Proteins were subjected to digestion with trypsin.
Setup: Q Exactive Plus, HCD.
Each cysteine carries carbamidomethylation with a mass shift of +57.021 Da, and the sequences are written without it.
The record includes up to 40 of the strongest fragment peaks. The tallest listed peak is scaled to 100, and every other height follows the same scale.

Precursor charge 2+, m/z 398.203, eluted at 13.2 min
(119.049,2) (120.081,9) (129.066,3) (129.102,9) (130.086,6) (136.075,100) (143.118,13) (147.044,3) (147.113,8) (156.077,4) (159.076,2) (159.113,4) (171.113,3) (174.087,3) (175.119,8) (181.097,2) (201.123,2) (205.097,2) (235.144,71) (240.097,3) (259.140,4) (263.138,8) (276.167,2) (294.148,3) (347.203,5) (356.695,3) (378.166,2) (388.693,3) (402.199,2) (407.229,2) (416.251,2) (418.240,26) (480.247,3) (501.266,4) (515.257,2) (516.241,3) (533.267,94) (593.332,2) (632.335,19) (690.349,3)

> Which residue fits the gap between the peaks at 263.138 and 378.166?
Gap of 115.028 observed, consistent with residue mass 115.027 for aspartate (D).

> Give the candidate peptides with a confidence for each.
#1 YVDAATR (99%)

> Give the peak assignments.
- immonium Y, 136.075
- y(1), 175.119
- a(2), 235.144
- y(2)-NH3, 259.140
- b(2), 263.138
- y(2), 276.167
- y(3), 347.203
- b(3), 378.166
- y(4), 418.240
- y(5)-H2O, 515.257
- y(5)-NH3, 516.241
- y(5), 533.267
- y(6), 632.335

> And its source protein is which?
leucine--tRNA ligase (Mp_3g22600, A0AAF6B3N6), residues 427 to 433; the same sequence is also encoded elsewhere (other genes: 1).